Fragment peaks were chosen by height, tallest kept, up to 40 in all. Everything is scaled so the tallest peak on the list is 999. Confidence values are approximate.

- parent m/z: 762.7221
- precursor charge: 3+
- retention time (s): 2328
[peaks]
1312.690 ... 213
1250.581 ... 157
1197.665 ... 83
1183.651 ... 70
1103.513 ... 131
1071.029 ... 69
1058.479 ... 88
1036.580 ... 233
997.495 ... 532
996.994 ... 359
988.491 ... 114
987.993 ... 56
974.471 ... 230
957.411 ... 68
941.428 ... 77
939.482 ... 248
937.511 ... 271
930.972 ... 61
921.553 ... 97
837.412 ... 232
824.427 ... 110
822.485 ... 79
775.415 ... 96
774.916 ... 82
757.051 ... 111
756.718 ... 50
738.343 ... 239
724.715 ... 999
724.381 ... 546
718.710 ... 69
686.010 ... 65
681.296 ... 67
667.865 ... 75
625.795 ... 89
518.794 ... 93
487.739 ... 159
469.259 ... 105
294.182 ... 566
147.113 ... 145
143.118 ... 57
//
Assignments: y1 (147.113), y2 (294.182), b9++ (469.259), y8++ (487.739), b10++ (518.794), y10++ (625.795), y19+++ (724.381), y19+++ M+1 (724.715), y6 (738.343), precursor-H2O+++ (756.718), precursor-NH3+++ (757.051), b14++ (774.916), b14++ M+1 (775.415), b8 (824.427), y7 (837.412), b17-NH3++ (930.972), b9 (937.511), b17++ (939.482), y8 (974.471), b18++ (996.994), b18++ M+1 (997.495), b10 (1036.580), y9 (1103.513), b11 (1183.651), y10 (1250.581), b12 (1312.690)
Peptide: DPVSRTPALVFEHVNNTDFK
Confidence in the match: secure
Modifications: none
Chemical formula: C102H156N28O32
Theoretical neutral mass: 2285.1440 Da
Error: +0.2 ppm
Share of listed intensity explained: 85%
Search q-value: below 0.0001
Residues whose order the peaks leave open: P2-A8, N15-T17

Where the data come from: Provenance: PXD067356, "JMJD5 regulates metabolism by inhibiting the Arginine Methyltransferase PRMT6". Species listed for the study: Homo sapiens and Mus musculus. The protease used was trypsin. Precursors were fragmented using HCD; instrument: Orbitrap Fusion Lumos.